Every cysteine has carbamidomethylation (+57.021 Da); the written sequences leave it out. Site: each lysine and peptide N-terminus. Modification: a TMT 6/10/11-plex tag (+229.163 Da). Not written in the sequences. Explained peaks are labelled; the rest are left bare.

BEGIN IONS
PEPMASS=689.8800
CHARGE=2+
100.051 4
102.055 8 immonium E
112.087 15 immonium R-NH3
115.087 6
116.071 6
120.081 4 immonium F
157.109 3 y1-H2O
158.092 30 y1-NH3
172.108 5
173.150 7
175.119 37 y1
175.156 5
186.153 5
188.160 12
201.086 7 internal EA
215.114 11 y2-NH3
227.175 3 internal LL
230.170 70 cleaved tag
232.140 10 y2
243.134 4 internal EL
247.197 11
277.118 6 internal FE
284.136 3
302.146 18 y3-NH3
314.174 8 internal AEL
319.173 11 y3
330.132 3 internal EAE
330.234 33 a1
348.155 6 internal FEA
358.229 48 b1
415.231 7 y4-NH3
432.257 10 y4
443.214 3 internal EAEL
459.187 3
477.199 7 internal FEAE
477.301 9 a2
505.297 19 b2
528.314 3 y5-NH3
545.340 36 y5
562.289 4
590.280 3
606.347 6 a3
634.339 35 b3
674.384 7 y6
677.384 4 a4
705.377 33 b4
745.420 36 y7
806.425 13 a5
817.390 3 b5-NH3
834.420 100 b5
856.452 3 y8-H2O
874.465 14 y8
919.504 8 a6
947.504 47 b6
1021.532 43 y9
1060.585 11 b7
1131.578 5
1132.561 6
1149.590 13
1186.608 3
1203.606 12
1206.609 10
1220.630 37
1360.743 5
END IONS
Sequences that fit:
- QFEAELLSGR (confidence 0.99)
Backbone bonds with an ion: 9 of 9
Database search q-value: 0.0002
Source protein: Pyridoxal kinase (PDXK, O00764)
Species: Homo sapiens
Observed mass: 1377.745 Da
Order not shown by the fragments: none

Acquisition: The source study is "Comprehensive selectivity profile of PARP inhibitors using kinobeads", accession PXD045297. Organism(s): Homo sapiens. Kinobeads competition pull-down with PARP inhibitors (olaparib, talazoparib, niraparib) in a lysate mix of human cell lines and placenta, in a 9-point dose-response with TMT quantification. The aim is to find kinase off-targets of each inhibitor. The sample: material: lysate mix of HEK293, K-562, HepG2 cells and placenta; method: kinobeads pull-down, TMT labelled. The protein sample was treated with trypsin for digestion.